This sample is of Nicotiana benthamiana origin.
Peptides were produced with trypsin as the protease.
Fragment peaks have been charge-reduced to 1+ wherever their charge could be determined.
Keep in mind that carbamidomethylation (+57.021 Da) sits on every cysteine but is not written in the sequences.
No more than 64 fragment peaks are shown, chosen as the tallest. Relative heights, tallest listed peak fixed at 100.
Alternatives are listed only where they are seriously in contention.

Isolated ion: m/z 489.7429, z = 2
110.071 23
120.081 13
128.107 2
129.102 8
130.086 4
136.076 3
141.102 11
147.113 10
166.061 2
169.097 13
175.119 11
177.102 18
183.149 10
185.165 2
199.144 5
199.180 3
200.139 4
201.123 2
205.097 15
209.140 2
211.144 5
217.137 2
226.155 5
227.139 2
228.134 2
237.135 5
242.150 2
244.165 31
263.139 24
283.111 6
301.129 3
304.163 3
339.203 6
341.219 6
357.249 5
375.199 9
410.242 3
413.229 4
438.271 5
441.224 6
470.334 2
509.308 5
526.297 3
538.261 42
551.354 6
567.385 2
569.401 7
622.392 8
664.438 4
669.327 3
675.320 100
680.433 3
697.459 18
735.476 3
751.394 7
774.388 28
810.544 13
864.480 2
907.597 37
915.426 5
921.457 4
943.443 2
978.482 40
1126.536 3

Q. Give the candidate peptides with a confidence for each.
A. GFVHYAER
Certainty: 99%

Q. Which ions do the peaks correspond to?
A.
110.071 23 imm H
120.081 13 imm F
128.107 2 ?
129.102 8 ?
130.086 4 ?
136.076 3 imm Y
141.102 11 ?
147.113 10 ?
166.061 2 ?
169.097 13 ?
175.119 11 y1
177.102 18 a2
183.149 10 ?
185.165 2 ?
199.144 5 ?
199.180 3 ?
200.139 4 ?
201.123 2 ?
205.097 15 b2
209.140 2 int(VH-CO)
211.144 5 ?
217.137 2 ?
226.155 5 ?
227.139 2 ?
228.134 2 ?
237.135 5 int(VH)
242.150 2 ?
244.165 31 ?
263.139 24 ?
283.111 6 ?
301.129 3 int(HY)
304.163 3 b3
339.203 6 ?
341.219 6 ?
357.249 5 ?
375.199 9 y3
410.242 3 ?
413.229 4 a4
438.271 5 ?
441.224 6 b4
470.334 2 ?
509.308 5 ?
526.297 3 ?
538.261 42 y4
551.354 6 ?
567.385 2 ?
569.401 7 ?
622.392 8 ?
664.438 4 ?
669.327 3 ?
675.320 100 b6
680.433 3 ?
697.459 18 ?
735.476 3 ?
751.394 7 ?
774.388 28 y6
810.544 13 ?
864.480 2 ?
907.597 37 ?
915.426 5 ?
921.457 4 y7
943.443 2 ?
978.482 40 prec
1126.536 3 ?

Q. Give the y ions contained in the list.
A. y1, y3, y4, y6 and y7.